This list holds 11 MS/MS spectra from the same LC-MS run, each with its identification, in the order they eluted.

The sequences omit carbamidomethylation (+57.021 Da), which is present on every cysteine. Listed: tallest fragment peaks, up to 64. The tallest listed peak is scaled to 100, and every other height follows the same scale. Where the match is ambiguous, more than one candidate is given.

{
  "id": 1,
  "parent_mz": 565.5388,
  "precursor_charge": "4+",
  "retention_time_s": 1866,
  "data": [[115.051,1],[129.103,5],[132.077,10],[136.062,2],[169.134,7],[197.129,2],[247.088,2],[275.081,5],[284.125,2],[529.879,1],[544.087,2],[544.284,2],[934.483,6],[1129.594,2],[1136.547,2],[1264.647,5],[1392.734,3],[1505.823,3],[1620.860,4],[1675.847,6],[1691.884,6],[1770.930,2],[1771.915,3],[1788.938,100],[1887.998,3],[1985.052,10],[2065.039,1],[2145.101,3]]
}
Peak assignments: 934.483 is y(8), 1136.547 is y(10) +SD, 1264.647 is y(11) +K, 1392.734 is y(12) +K, 1505.823 is y(13) +L, 1620.860 is y(14) +D, 1691.884 is y(15) +A, 1788.938 is y(16) +P, 1887.998 is y(17) +V, 1985.052 is y(18) +P, 2145.101 is y(19) +C, 275.081 is b(2) +NC, 1770.930 is y(16)-H2O, 1771.915 is y(16)-NH3, 247.088 is a(2), 169.134 is internal-PV-CO, 197.129 is internal-PV, 284.125 is internal-PAD
Potential peptides:
1. NCPVPADLKKSDGTRTCARL | very high, 99%
Error: +0.1 ppm | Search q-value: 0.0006 | Source protein: Syncollin (Sycn, Q8VCK7) | Protein positions: 22-41 | Species: Mus musculus

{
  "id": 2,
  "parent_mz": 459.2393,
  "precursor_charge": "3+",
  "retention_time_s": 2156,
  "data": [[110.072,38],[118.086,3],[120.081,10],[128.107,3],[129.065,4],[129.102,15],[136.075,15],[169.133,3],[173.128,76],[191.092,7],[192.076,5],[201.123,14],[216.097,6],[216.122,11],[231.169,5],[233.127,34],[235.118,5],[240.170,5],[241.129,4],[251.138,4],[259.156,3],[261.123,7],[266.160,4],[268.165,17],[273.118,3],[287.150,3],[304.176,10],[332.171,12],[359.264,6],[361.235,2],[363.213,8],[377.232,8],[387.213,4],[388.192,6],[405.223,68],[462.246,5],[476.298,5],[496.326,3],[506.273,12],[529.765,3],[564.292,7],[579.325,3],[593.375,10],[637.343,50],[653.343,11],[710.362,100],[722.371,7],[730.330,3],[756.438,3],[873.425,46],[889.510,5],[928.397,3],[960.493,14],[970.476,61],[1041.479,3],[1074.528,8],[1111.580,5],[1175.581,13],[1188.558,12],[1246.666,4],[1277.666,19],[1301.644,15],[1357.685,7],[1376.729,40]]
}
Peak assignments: 118.086 is y(1) +V, 231.169 is y(2) +L, 359.264 is y(3) +K, 496.326 is y(4) +H, 593.375 is y(5) +P, 756.438 is y(6) +Y, 960.493 is y(8) +GM[Oxidation], 1074.528 is y(9) +N, 1175.581 is y(10) +T, 201.123 is b(2) +SL, 1111.580 is y(10)-CH4SO, 173.128 is a(2), 273.118 is internal-TNG, 363.213 is internal-PHK, 476.298 is internal-PHKL, 110.072 is immonium H, 136.075 is immonium Y
Potential peptides:
1. SLTNGM[Oxidation]YPHKLV | very high, 99%
Error: -0.4 ppm | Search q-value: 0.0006 | Source protein: Large ribosomal subunit protein eL6 (Rpl6, P47911) | Protein positions: 284-295 | Species: Mus musculus

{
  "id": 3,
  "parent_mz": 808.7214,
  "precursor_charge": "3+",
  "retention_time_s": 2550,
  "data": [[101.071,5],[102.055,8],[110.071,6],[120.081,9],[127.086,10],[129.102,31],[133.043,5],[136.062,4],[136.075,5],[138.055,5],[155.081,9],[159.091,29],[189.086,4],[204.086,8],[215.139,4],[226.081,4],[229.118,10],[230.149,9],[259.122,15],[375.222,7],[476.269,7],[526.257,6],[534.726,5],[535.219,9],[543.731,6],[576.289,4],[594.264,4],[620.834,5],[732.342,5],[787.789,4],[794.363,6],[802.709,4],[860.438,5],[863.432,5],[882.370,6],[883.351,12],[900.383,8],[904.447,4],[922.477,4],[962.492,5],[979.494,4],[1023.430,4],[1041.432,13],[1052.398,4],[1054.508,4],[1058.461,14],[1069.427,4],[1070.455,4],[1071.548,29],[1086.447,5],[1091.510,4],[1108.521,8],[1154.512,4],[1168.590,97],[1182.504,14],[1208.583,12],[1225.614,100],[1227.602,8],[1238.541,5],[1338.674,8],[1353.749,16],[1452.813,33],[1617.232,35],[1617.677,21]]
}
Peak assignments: 375.222 is y(3) +KEV, 476.269 is y(4) +T, 860.438 is y(8), 1071.548 is y(10) +PN, 1168.590 is y(11) +P, 1225.614 is y(12) +G, 1091.510 is y(20)^2+, 900.383 is b(8), 1086.447 is b(9) +W, 543.731 is b(9)^2+, 229.118 is y(2)-H2O, 1054.508 is y(10)-NH3, 576.289 is y(11)-NH3^2+, 1208.583 is y(12)-NH3, 226.081 is b(2)-NH3, 882.370 is b(8)-H2O, 883.351 is b(8)-NH3, 1069.427 is b(9)-NH3, 534.726 is b(9)-H2O^2+, 535.219 is b(9)-NH3^2+, 1182.504 is b(10)-NH3, 1238.541 is b(11)-H2O, 101.071 is a(1), 1058.461 is a(9), 802.709 is p-H2O^3+, 127.086 is internal-GP-CO, 155.081 is internal-GP, 230.149 is internal-TK, 594.264 is internal-PPNNNG, 102.055 is immonium E, 159.091 is immonium W
Potential peptides:
1. QNGKDQNDWIGPPNNNGVTKEV | high, 90%
Error: -1.7 ppm | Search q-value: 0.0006

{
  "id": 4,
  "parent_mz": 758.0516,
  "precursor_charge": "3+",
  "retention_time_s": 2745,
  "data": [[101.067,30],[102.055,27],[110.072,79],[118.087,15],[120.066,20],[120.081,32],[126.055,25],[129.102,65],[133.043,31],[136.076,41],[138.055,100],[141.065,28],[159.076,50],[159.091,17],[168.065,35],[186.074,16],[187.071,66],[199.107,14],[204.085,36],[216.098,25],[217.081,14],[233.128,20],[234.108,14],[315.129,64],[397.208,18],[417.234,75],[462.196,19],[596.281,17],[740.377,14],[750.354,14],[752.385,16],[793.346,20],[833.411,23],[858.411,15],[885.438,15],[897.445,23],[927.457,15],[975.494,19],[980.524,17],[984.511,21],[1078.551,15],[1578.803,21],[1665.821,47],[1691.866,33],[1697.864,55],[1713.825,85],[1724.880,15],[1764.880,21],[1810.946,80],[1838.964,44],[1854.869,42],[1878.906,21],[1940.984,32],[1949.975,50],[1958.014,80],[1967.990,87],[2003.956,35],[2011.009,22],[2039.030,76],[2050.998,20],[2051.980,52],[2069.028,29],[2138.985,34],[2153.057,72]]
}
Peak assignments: 120.066 is y(1) +T, 234.108 is y(2) +N, 793.346 is y(7), 1697.864 is y(15), 1810.946 is y(16) +I, 1958.014 is y(17) +F, 187.071 is b(2) +GE, 315.129 is b(3) +Q, 462.196 is b(4) +F, 1967.990 is b(17), 984.511 is b(17)^2+, 2039.030 is b(18) +A, 2153.057 is b(19) +N, 102.055 is y(1)-H2O, 216.098 is y(2)-H2O, 217.081 is y(2)-NH3, 1940.984 is y(17)-NH3, 2069.028 is y(18)-NH3, 1949.975 is b(17)-H2O, 975.494 is b(17)-H2O^2+, 159.076 is a(2), 752.385 is p-NH3^3+, 110.072 is immonium H, 120.081 is immonium F, 136.076 is immonium Y
Potential peptides:
1. GEQFIDAAKIIRHPNYNANT | high, 90%
Error: -2.9 ppm | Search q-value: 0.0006 | Source protein: trypsin (Prss3b, Q9CPN9) | Protein positions: 85-104 | Species: Mus musculus

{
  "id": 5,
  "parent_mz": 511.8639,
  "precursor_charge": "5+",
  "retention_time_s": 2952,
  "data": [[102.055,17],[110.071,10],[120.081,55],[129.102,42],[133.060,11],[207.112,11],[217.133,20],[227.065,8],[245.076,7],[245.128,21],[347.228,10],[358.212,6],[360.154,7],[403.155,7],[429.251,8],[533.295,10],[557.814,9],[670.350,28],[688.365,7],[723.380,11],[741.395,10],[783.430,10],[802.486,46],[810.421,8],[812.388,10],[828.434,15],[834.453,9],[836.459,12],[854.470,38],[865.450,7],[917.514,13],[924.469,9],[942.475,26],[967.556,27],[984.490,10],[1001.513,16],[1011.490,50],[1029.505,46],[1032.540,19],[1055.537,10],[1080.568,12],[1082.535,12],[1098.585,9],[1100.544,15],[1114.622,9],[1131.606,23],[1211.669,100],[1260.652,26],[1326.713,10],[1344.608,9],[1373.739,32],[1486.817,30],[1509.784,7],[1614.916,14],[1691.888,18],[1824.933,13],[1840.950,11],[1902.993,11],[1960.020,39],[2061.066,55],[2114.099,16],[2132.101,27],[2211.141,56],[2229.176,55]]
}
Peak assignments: 347.228 is y(3) +SKL, 533.295 is y(5) +AD, 670.350 is y(6) +H, 783.430 is y(7) +I, 854.470 is y(8) +A, 967.556 is y(9) +I, 1114.622 is y(10) +F, 557.814 is y(10)^2+, 1211.669 is y(11) +P, 1326.713 is y(12) +D, 741.395 is b(7), 828.434 is b(8) +S, 942.475 is b(9) +N, 1029.505 is b(10) +S, 1100.544 is b(11) +A, 1344.608 is b(13) +ED, 836.459 is y(8)-H2O, 120.081 is b(3)-H2O^2+, 810.421 is b(8)-H2O, 924.469 is b(9)-H2O, 1011.490 is b(10)-H2O, 1082.535 is b(11)-H2O, 1001.513 is a(10), 217.133 is internal-PF-CO, 227.065 is internal-ED-H2O, 245.076 is internal-ED, 245.128 is internal-PF, 358.212 is internal-PFI, 360.154 is internal-DPF, 429.251 is internal-PFIA, 102.055 is immonium E, 110.071 is immonium H
Potential peptides:
1. GKAHFSISNSAEDPFIAIHADSKL | very high, 98%
Error: +0.6 ppm | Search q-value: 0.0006

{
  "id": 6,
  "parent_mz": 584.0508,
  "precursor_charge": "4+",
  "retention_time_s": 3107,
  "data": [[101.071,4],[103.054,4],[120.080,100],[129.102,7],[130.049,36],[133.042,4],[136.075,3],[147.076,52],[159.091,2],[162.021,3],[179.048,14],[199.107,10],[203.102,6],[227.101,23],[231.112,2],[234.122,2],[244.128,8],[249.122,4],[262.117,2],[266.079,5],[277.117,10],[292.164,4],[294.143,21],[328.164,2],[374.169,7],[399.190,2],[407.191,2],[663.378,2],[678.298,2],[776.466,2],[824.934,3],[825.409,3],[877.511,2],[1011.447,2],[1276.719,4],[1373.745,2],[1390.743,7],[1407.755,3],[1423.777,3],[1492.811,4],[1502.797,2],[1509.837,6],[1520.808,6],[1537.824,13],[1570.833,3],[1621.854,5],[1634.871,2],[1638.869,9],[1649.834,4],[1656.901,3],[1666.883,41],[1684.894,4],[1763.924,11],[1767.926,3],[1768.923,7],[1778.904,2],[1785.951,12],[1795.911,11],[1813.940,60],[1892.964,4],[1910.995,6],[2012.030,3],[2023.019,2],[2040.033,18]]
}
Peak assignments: 147.076 is y(1) +Q, 294.143 is y(2) +F, 244.128 is b(3) +SGV, 407.191 is b(4) +Y, 663.378 is b(6) +KK, 776.466 is b(7) +L, 877.511 is b(8) +T, 1276.719 is b(12), 1537.824 is b(14) +NF, 1666.883 is b(15) +E, 1813.940 is b(16) +F, 1910.995 is b(17) +P, 2040.033 is b(18) +E, 130.049 is y(1)-NH3, 277.117 is y(2)-NH3, 1373.745 is b(13)-NH3, 1520.808 is b(14)-NH3, 1649.834 is b(15)-NH3, 824.934 is b(15)-H2O^2+, 1795.911 is b(16)-H2O, 1892.964 is b(17)-H2O, 2023.019 is b(18)-NH3, 1509.837 is a(14), 1638.869 is a(15), 1785.951 is a(16), 2012.030 is a(18), 199.107 is internal-PE-CO, 227.101 is internal-PE, 234.122 is internal-NF-CO, 262.117 is internal-NF, 292.164 is internal-YK, 374.169 is internal-EFP, 101.071 is immonium Q, 120.080 is immonium F, 136.075 is immonium Y
Potential peptides:
1. SGVYKKLTGKDVNFEFPEFQ | very high, 99%
Error: +0.1 ppm | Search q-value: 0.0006 | Source protein: Small ribosomal subunit protein eS7 (Rps7, P62082) | Protein positions: 174-193 | Species: Mus musculus

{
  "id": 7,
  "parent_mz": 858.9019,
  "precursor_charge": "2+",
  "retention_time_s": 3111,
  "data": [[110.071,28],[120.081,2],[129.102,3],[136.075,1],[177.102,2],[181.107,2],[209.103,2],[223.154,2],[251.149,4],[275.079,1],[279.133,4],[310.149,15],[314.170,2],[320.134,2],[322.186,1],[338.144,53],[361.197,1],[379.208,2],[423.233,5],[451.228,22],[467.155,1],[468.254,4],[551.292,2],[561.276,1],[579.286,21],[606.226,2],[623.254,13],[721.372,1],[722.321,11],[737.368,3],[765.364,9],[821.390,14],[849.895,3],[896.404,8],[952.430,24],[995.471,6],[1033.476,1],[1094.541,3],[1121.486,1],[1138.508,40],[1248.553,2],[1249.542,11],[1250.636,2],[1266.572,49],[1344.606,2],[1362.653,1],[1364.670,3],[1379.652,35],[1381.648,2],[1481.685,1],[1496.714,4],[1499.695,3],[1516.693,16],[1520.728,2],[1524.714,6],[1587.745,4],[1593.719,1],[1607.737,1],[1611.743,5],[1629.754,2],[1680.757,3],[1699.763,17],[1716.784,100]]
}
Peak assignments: 467.155 is y(4), 623.254 is y(5) +R, 722.321 is y(6) +V, 821.390 is y(7) +V, 952.430 is y(8) +M, 1138.508 is y(9) +W, 1266.572 is y(10) +Q, 1379.652 is y(11) +L, 1587.745 is y(13) +AH, 338.144 is b(3) +[Acetyl]-SAH, 451.228 is b(4) +L, 579.286 is b(5) +Q, 765.364 is b(6) +W, 896.404 is b(7) +M, 995.471 is b(8) +V, 1094.541 is b(9) +V, 1250.636 is b(10) +R, 1524.714 is b(12) +NC, 1611.743 is b(13) +S, 606.226 is y(5)-NH3, 1121.486 is y(9)-NH3, 1248.553 is y(10)-H2O, 1249.542 is y(10)-NH3, 320.134 is b(3)-H2O, 561.276 is b(5)-H2O, 310.149 is a(3), 423.233 is a(4), 551.292 is a(5), 737.368 is a(6), 1496.714 is a(12), 849.895 is p-H2O^2+, 1716.784 is p, 181.107 is internal-AH-CO, 209.103 is internal-AH, 223.154 is internal-HL-CO, 251.149 is internal-HL, 275.079 is internal-NC, 322.186 is internal-AHL, 379.208 is internal-HLQ, 110.071 is immonium H
Potential peptides:
1. [Acetyl]-SAHLQWMVVRNCSS | very high, 99%
Error: +1.2 ppm | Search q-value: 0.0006 | Source protein: Large ribosomal subunit protein eL28 (Rpl28, P41105) | Protein positions: 2-15 | Species: Mus musculus

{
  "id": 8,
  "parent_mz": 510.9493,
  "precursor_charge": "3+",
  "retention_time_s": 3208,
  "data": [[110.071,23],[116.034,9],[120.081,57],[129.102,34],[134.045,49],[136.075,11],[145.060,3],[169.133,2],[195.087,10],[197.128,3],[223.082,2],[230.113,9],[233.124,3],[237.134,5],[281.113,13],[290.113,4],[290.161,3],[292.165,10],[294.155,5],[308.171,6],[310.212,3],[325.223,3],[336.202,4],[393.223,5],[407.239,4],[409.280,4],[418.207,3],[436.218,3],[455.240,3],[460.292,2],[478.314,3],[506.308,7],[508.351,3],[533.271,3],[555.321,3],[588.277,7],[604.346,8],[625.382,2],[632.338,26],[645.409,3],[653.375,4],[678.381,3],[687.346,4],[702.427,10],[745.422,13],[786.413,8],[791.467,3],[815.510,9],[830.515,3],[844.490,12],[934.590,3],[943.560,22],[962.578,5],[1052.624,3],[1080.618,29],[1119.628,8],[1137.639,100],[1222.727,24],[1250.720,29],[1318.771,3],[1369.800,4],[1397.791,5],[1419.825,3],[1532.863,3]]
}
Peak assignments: 134.045 is y(1) +D, 281.113 is y(2) +F, 588.277 is y(5) +HGL, 687.346 is y(6) +V, 786.413 is y(7) +V, 145.060 is b(2) +GS, 436.218 is b(4) +YK, 533.271 is b(5) +P, 632.338 is b(6) +V, 745.422 is b(7) +I, 844.490 is b(8) +V, 943.560 is b(9) +V, 1080.618 is b(10) +H, 1137.639 is b(11) +G, 1250.720 is b(12) +L, 1397.791 is b(13) +F, 116.034 is y(1)-H2O, 290.113 is b(3)-H2O, 418.207 is b(4)-H2O, 1119.628 is b(11)-H2O, 604.346 is a(6), 1052.624 is a(10), 1222.727 is a(12), 1369.800 is a(13), 169.133 is internal-PV-CO, 195.087 is internal-HG, 197.128 is internal-PV, 237.134 is internal-VH, 292.165 is internal-YK, 294.155 is internal-VHG, 308.171 is internal-HGL, 310.212 is internal-PVI, 325.223 is internal-KPV, 336.202 is internal-VVH, 393.223 is internal-VVHG, 407.239 is internal-VHGL, 409.280 is internal-PVIV, 455.240 is internal-HGLF, 508.351 is internal-PVIVV, 645.409 is internal-PVIVVH, 110.071 is immonium H, 120.081 is immonium F, 136.075 is immonium Y
Potential peptides:
1. GSYKPVIVVHGLFD | very high, 99%
Error: +1.2 ppm | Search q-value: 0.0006 | Source protein: Lysosomal thioesterase PPT2 (Ppt2, O35448) | Protein positions: 34-47 | Species: Mus musculus

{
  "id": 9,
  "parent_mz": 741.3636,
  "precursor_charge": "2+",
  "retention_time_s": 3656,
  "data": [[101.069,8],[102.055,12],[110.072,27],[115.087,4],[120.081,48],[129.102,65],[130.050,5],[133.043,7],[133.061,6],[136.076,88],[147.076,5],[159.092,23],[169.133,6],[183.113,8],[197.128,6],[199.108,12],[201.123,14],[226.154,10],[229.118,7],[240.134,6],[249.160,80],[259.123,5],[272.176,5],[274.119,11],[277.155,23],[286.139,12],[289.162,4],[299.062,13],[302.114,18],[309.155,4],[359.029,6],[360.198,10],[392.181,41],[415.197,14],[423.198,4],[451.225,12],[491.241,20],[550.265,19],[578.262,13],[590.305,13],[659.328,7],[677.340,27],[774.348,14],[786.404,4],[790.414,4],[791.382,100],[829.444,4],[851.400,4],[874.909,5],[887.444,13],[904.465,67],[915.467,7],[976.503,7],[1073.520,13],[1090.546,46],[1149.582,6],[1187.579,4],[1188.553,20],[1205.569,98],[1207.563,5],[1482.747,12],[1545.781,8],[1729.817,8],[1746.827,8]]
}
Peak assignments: 133.061 is y(1) +N, 289.162 is y(2) +R, 360.198 is y(3) +A, 491.241 is y(4) +M, 590.305 is y(5) +V, 677.340 is y(6) +S, 791.382 is y(7) +N, 904.465 is y(8) +I, 1090.546 is y(9) +W, 1205.569 is y(10) +D, 277.155 is b(2) +YI, 392.181 is b(3) +D, 578.262 is b(4) +W, 659.328 is y(6)-H2O, 887.444 is y(8)-NH3, 1073.520 is y(9)-NH3, 1188.553 is y(10)-NH3, 249.160 is a(2), 550.265 is a(4), 201.123 is internal-ID-CO, 229.118 is internal-ID, 274.119 is internal-DW-CO, 302.114 is internal-DW, 415.197 is internal-IDW, 136.076 is immonium Y, 159.092 is immonium W
Potential peptides:
1. YIDWINSVMARN | very high, 99%
Error: -0.4 ppm | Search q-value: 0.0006 | Source protein: Chymotrypsin-like elastase family member 2A (Cela2a, P05208) | Protein positions: 260-271 | Species: Mus musculus

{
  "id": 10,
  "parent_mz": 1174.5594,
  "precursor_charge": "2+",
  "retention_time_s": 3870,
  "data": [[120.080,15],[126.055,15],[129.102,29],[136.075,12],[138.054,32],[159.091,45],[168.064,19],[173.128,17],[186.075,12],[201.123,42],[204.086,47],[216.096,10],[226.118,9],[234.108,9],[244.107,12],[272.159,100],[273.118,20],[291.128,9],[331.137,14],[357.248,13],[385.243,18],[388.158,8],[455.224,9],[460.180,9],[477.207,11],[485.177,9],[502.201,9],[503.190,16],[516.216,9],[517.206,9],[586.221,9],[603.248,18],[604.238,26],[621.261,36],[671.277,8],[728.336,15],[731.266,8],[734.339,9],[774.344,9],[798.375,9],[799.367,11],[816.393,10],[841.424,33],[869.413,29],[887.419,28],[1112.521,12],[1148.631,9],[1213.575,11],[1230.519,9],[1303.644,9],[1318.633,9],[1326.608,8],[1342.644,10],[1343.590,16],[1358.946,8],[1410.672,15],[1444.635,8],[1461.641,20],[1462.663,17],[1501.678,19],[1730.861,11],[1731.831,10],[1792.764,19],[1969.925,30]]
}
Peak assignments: 234.108 is y(2) +NT, 291.128 is y(3) +G, 477.207 is y(4) +W, 621.261 is y(6) +SG, 734.339 is y(7) +I, 201.123 is b(2) +TV, 272.159 is b(3) +A, 385.243 is b(4) +L, 816.393 is b(8), 887.419 is b(9) +A, 1112.521 is b(12) +PAG, 1213.575 is b(13) +T, 1501.678 is b(15) +QC, 216.096 is y(2)-H2O, 273.118 is y(3)-H2O, 460.180 is y(4)-NH3, 516.216 is y(5)-H2O, 517.206 is y(5)-NH3, 603.248 is y(6)-H2O, 604.238 is y(6)-NH3, 1444.635 is y(14)-NH3, 798.375 is b(8)-H2O, 869.413 is b(9)-H2O, 173.128 is a(2), 357.248 is a(4), 226.118 is internal-PAG, 244.107 is internal-GW, 331.137 is internal-SGW, 388.158 is internal-SGWG, 455.224 is internal-PAGTQ, 503.190 is internal-PSSCA, 159.091 is immonium W
Potential peptides:
1. TVALPSSCAPAGTQCLISGWGNT | very high, 99%
Error: +4.5 ppm | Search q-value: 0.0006

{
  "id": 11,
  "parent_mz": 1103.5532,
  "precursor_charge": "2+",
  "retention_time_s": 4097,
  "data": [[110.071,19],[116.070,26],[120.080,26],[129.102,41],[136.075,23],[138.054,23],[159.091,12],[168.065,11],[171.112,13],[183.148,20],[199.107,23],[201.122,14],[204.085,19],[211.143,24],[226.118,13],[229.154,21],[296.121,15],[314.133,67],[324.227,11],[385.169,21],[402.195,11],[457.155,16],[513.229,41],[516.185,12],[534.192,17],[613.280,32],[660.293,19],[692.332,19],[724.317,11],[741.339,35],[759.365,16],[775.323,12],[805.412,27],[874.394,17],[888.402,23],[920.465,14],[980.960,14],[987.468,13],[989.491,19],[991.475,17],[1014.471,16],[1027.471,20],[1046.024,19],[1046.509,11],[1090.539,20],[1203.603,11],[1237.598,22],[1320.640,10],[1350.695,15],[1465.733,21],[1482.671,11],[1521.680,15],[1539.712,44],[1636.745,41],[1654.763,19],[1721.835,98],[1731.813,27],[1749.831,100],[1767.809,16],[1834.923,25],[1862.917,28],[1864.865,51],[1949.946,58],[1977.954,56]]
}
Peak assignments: 116.070 is y(1) +P, 229.154 is y(2) +I, 613.280 is b(6), 741.339 is b(7) +Q, 888.402 is b(8) +F, 987.468 is b(9) +V, 1767.809 is b(17), 1864.865 is b(18) +P, 1977.954 is b(19) +I, 1046.024 is b(20)^2+ +I, 211.143 is y(2)-H2O, 324.227 is y(3)-H2O, 1862.917 is y(18)-H2O, 724.317 is b(7)-NH3, 980.960 is b(19)-NH3^2+, 201.122 is a(2), 1949.946 is a(19), 226.118 is internal-AGP, 296.121 is internal-DPT-H2O, 314.133 is internal-DPT, 385.169 is internal-PTDA, 513.229 is internal-PTDAQ, 660.293 is internal-PTDAQF, 110.071 is immonium H, 120.080 is immonium F
Potential peptides:
1. LDPTDAQFVDAIHTDAGPIIP | high, 90%
Error: -1.6 ppm | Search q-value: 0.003 | Source protein: Pancreatic triacylglycerol lipase (Pnlip, Q6P8U6) | Protein positions: 208-228 | Species: Mus musculus

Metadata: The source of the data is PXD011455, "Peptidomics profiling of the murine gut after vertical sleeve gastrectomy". Derived from Mus musculus. Recorded for this sample: extract: 80% acetonitrile supernatant, HLB solid phase extraction, reduced and alkylated peptides. There was no protease digestion in this experiment. Instrument: Q Exactive.